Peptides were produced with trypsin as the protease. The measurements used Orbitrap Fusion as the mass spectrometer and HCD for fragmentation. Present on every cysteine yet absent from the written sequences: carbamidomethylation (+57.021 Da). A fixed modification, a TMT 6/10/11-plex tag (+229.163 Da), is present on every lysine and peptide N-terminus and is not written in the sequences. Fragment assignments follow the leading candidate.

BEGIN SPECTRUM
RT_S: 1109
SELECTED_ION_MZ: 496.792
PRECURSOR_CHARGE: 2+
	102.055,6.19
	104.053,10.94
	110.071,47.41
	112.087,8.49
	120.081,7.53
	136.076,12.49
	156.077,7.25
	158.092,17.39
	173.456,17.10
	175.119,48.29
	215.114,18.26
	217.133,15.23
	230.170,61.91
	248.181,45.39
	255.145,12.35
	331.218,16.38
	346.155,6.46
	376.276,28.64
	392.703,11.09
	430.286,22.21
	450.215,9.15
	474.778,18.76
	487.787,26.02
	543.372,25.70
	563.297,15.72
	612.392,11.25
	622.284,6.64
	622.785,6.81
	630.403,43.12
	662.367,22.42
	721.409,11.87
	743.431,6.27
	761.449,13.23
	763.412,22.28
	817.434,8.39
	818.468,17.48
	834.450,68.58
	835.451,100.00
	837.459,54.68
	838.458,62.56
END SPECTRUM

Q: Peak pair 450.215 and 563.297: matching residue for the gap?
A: The observed gap, 113.082, agrees with the residue mass of leucine or isoleucine (L/I), 113.084.

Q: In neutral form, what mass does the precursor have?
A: Mass (neutral) 991.569 Da, computed as (m/z − 1.00728) × 2.

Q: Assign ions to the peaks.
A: 175.119 is y1 | 450.215 is y4 | 563.297 is y5 | 662.367 is y6 | 331.218 is b1 | 430.286 is b2 | 543.372 is b3 | 630.403 is b4 | 761.449 is b5 | 818.468 is b6 | 158.092 is y1-NH3 | 215.114 is y2-NH3 | 346.155 is y3-NH3 | 612.392 is b4-H2O | 743.431 is b5-H2O | 487.787 is parent-H2O^2 | 104.053 is Imm-M | 112.087 is Imm-R-NH3 | 230.170 is cleaved tag

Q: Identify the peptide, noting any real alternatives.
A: TVISMGR (0.99)

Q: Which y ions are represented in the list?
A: y1, y4, y5 and y6.

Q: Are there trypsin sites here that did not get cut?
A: No.

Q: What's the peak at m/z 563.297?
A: At m/z 563.297 the ion is y5, which denotes the last 5 residues (ISMGR), charge 1+.